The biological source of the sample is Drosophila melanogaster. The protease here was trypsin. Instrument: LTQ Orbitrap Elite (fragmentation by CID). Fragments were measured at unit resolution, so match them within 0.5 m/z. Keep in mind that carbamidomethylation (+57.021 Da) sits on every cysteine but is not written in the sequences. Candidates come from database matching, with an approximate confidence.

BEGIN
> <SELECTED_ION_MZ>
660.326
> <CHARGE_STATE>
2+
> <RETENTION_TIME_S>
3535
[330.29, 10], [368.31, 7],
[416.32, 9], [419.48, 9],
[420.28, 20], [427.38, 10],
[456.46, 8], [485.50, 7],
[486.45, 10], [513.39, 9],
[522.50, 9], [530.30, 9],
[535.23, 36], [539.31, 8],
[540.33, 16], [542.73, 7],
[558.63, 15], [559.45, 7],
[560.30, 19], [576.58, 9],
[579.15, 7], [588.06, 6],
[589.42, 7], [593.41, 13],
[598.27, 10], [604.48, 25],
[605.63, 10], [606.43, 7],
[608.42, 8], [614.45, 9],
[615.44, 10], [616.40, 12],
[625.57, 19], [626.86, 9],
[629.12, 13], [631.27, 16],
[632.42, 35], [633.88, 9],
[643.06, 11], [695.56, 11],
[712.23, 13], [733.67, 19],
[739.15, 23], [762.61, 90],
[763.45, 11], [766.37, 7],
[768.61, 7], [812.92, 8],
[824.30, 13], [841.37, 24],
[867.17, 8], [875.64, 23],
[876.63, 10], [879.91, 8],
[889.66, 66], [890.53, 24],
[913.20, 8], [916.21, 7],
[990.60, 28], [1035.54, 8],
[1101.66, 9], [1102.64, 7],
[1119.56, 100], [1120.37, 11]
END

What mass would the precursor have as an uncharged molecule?
1318.637 Da, i.e. (m/z − 1.00728) × 2.

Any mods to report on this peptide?
No, none.

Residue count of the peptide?
11 residues long.

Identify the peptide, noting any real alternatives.
TVEDLLNDWSK
P(correct): 0.99

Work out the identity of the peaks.
330.29 [b3] | 420.28 [y3] | 427.38 [b4-H2O] | 535.23 [y4] | 540.33 [b5-H2O] | 632.42 [y5-NH3] | 762.61 [y6] | 763.45 [y6 isotope] | 768.61 [b7-NH3] | 875.64 [y7] | 876.63 [y7 isotope] | 990.60 [y8] | 1101.66 [y9-H2O] | 1119.56 [y9] | 1120.37 [y9 isotope]